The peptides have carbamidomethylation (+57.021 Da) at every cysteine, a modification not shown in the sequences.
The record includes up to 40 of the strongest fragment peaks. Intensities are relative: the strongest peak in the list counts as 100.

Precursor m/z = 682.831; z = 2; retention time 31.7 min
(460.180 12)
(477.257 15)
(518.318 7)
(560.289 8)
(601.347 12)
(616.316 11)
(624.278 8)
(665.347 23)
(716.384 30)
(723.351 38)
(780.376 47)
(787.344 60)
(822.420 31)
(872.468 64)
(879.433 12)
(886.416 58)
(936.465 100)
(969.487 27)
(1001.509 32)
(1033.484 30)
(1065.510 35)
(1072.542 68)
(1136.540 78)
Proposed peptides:
* EVAEGVDM[+15.9949]MIVR [70%]
* EVAEGVDMM[+15.9949]IVR [30%]
Positional isomers that this scan does not fully resolve.
Peaks accounted for, taking the likeliest candidate:
m/z 936.47: y8
m/z 1136.54: y10
m/z 1072.54: y10-CH4SO
m/z 872.47: y8-CH4SO
m/z 780.38: y6
m/z 1065.51: y9
m/z 1001.51: y9-CH4SO
m/z 665.35: y5
m/z 601.35: y5-CH4SO
m/z 879.43: y7
m/z 518.32: y4

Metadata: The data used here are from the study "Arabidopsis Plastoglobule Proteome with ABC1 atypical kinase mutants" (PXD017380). Taxonomy: Arabidopsis thaliana. Conditions of this sample: strain: Col-0; time: 2.5 weeks growth; medium: soil, 16 hour photoperiod. Proteolytic enzyme: trypsin. The peptides were measured on Q Exactive.